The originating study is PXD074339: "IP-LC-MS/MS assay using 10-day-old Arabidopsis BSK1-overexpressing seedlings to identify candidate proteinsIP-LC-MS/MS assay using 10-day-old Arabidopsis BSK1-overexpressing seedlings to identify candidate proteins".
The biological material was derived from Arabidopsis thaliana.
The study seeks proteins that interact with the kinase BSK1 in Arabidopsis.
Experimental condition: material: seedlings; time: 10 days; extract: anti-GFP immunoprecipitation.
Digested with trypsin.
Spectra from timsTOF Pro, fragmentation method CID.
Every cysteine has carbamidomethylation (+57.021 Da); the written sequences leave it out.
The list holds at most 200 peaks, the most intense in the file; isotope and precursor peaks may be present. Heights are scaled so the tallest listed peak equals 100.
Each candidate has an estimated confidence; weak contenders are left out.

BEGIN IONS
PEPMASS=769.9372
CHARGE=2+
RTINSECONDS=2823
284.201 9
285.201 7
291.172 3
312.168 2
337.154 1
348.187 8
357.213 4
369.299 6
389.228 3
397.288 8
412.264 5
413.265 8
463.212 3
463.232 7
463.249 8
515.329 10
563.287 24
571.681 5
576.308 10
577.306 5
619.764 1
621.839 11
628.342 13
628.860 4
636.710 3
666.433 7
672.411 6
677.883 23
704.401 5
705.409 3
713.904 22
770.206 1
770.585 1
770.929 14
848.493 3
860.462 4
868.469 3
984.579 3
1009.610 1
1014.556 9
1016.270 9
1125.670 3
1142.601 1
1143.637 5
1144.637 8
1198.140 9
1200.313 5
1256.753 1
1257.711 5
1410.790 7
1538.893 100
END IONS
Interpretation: LAVLQFYKIDGSGK
Est. probability: 99%
Modified residues: none
Molecular formula: C72H115N17O20
Mass error: +6.1 ppm
Intensity explained: 31%
Bond coverage: 10 of 13
Protein's organism: Arabidopsis thaliana
Measured neutral mass: 1537.860 Da
Ions assigned: {"284.201": "b3", "291.172": "y3", "348.187": "y4", "397.288": "b4", "463.212": "y5", "563.287": "y10-NH3²⁺", "576.308": "y6", "577.306": "y6 M+1", "628.342": "y11²⁺", "672.411": "b6", "677.883": "y12²⁺", "704.401": "y7", "705.409": "y7 M+1", "1014.556": "y9", "1142.601": "y10"}